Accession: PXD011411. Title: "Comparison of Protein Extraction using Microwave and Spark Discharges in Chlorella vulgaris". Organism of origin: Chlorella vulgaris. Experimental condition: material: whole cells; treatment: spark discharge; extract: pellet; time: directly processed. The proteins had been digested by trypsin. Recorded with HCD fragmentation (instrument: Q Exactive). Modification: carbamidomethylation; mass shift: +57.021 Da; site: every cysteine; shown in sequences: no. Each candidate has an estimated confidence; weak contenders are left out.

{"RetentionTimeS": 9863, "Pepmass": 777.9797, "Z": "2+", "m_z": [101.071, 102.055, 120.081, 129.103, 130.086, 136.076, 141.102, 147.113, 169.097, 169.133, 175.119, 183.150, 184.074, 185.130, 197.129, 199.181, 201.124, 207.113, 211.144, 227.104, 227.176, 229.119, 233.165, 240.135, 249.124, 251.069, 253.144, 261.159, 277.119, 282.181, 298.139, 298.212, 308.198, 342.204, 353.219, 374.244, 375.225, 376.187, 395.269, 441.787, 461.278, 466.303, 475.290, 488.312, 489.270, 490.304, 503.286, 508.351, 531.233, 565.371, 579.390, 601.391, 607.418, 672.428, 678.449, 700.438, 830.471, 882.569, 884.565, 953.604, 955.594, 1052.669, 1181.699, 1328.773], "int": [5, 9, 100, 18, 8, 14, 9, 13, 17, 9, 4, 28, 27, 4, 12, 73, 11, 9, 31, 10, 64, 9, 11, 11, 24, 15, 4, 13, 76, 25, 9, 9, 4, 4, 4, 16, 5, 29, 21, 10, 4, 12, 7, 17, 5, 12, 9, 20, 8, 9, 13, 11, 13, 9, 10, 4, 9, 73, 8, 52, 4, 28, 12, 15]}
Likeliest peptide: LLFEVAPLALLVEK
Confidence in the match: 99%
PTMs: none
Theoretical neutral mass: 1553.9433 Da
Explained intensity: 77%
Backbone bonds with an ion: 10 of 13
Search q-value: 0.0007
Protein match: Sedoheptulose-1,7-bisphosphatase, chloroplastic (D9Q98_005810, A0A9D4Z0Y1)
Position in protein: 316-329
Residues whose order the peaks leave open: P7-L8, V12-E13
Assignments: 147.113 y(1); 375.225 y(3); 488.312 y(4); 601.391 y(5); 672.428 y(6); 882.569 y(8); 441.787 y(8)^2+; 953.604 y(9); 1052.669 y(10); 1328.773 y(12); 227.176 b(2); 374.244 b(3); 503.286 b(4); 129.103 y(1)-H2O; 130.086 y(1)-NH3; 199.181 a(2); 475.290 a(4); 141.102 int AP-CO; 169.097 int AP; 183.150 int PL-CO; 185.130 int LA; 201.124 int EV-CO; 211.144 int PL; 229.119 int EV; 233.165 int LF-CO; 249.124 int FE-CO; 261.159 int LF; 277.119 int FE; 282.181 int APL; 298.212 int LAL; 342.204 int LVE; 353.219 int APLA; 376.187 int FEV; 489.270 int LFEV; 508.351 int PLALL; 607.418 int PLALLV; 102.055 E immonium; 120.081 F immonium